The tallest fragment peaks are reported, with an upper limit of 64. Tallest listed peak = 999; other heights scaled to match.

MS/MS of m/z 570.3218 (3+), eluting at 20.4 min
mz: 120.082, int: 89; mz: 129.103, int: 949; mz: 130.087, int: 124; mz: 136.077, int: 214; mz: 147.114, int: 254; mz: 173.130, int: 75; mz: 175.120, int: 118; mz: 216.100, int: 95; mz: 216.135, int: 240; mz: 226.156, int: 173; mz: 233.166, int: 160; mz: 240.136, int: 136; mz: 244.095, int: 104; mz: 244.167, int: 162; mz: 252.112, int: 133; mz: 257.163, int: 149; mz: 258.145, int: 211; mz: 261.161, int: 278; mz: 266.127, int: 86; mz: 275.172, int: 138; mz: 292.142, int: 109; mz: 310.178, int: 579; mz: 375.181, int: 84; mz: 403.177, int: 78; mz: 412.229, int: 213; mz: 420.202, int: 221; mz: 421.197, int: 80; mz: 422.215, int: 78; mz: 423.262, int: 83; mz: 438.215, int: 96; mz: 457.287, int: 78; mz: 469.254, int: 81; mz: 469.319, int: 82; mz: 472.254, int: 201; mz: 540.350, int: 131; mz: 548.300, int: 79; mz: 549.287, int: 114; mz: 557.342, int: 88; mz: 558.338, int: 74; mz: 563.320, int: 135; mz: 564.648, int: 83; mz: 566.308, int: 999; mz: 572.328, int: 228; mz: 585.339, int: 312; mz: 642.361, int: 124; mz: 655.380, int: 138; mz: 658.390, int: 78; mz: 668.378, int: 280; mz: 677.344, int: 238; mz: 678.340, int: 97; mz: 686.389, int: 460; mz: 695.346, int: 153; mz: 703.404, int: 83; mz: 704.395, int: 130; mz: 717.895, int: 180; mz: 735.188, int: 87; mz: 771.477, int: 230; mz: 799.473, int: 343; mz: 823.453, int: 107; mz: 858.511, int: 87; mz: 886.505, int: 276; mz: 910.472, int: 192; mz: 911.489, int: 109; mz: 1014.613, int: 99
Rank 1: DRSILTLSKEPGHQK [confident]
Calculated monoisotopic mass: 1707.9268 Da
Mass error: +9.8 ppm
Backbone bonds with an ion: 11 of 14
Protein match: Structure-specific endonuclease subunit SLX4 (SLX4, Q8IY92)
Organism: Homo sapiens
Measured neutral mass: 1707.944 Da
Residues the ladder does not order: D1-I4
Fragment annotation:
ion	m/z
y1-18	129.103
y1-17	130.087
y1	147.114
internal-SK	216.135
y2-18	257.163
y2-17	258.145
internal-HQ	266.127
y2	275.172
internal-PGH	292.142
y3	412.229
internal-PGHQ	420.202
y4	469.254
b4	472.254
y5-17	549.287
a5	557.342
b10-18(2+)	563.320
p-17(3+)	564.648
y5	566.308
b10(2+)	572.328
b5	585.339
a6	658.390
b6-18	668.378
y6-18	677.344
b6	686.389
y6	695.346
b13(2+)	717.895
a7	771.477
b7	799.473
y7	823.453
a8	858.511
b8	886.505
y8	910.472

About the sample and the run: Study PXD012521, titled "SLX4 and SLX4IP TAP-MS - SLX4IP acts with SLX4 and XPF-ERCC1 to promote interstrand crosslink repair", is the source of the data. Species sampled: Homo sapiens. Streptavidin then S-protein bead tandem affinity purification from HEK293T lysates; SDS-PAGE, in-gel trypsin digestion; nanoLC (Reprosil C18, 75-min gradient) on Q Exactive Plus, data-dependent MS/MS. Sample conditions: strain: HEK293T; material: cells; treatment: untreated; extract: tandem affinity purification (streptavidin and S-protein beads). Proteins were digested with trypsin. The peptide ions were fragmented by HCD.